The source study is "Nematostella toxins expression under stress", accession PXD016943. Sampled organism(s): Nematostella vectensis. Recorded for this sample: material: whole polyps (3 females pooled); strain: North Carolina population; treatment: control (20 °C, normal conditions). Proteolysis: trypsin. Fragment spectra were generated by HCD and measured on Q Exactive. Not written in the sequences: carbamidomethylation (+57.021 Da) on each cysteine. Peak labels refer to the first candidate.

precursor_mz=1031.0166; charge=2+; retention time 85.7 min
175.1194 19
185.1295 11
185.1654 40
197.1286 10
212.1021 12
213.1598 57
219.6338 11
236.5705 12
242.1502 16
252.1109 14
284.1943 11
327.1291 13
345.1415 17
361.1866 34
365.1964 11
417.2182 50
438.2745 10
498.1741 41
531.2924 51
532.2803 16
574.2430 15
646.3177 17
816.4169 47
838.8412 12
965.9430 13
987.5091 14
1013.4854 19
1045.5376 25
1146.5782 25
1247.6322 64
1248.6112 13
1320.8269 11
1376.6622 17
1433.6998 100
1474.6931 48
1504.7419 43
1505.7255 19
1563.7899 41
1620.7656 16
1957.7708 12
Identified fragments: y1 +R = 175.1194; y3 +GE = 361.1866; y5 +GL = 531.2924; y6 +D = 646.3177; y8 +GL = 816.4169; y10 +TQ = 1045.5376; y11 +T = 1146.5782; y12 +T = 1247.6322; y13 +E = 1376.6622; y14 +G = 1433.6998; y15 +A = 1504.7419; b2 +VL = 213.1598; b3 +A = 284.1943; a2 = 185.1654; internal LA = 185.1295; internal LAG = 242.1502; internal AGTD = 345.1415
Ranked matches:
- VLAGTDAGETTTQGLDGLGER - firm
Mods: none
Chemical formula: C84H141N25O35
Calculated monoisotopic mass: 2060.0022 Da
Precursor mass error: +8.0 ppm
Explained intensity: 58%
Bond coverage: 13 of 20
Protein: Fructose-bisphosphate aldolase (NEMVEDRAFT_v1g244812, A7SF13)
Precursor neutral mass: 2060.019 Da
Cleavage: one end was not made by the enzyme
Stretches of unproven order: V1-L2, G4-D6, T12-Q13, G14-L15, G17-L18, G19-E20